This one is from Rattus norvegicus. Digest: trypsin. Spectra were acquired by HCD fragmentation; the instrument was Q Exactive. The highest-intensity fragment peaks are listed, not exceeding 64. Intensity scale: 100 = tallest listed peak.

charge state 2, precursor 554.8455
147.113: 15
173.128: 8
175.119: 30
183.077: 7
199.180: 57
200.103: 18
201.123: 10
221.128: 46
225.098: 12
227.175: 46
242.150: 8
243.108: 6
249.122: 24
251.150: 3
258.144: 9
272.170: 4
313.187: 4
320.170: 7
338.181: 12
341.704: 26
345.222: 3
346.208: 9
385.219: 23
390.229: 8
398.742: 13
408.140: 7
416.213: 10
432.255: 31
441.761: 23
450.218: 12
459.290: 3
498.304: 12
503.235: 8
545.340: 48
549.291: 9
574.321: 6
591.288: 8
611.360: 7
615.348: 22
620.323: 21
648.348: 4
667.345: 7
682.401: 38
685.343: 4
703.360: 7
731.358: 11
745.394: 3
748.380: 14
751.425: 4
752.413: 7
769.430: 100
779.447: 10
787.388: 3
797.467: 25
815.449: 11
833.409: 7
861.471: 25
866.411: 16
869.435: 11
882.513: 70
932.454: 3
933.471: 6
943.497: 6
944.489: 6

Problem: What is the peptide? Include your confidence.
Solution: LLISHLSGIR
Match probability: 0.99

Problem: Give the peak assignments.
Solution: {"173.128": "internal IS-CO", "175.119": "y1", "199.180": "a2", "201.123": "internal IS", "225.098": "internal SH", "227.175": "b2", "251.150": "internal HL", "258.144": "internal LSG", "320.170": "internal ISH-H2O", "338.181": "internal ISH", "341.704": "y6++", "345.222": "y3", "385.219": "y7++", "432.255": "y4", "441.761": "y8++", "498.304": "y9++", "545.340": "y5", "682.401": "y6", "751.425": "y7-H2O", "769.430": "y7", "882.513": "y8"}

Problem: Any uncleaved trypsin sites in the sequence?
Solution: No missed cleavages.

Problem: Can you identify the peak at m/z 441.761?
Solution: The peak at m/z 441.761 is assigned to y8++, which represents the last 8 residues (ISHLSGIR), charge 2+.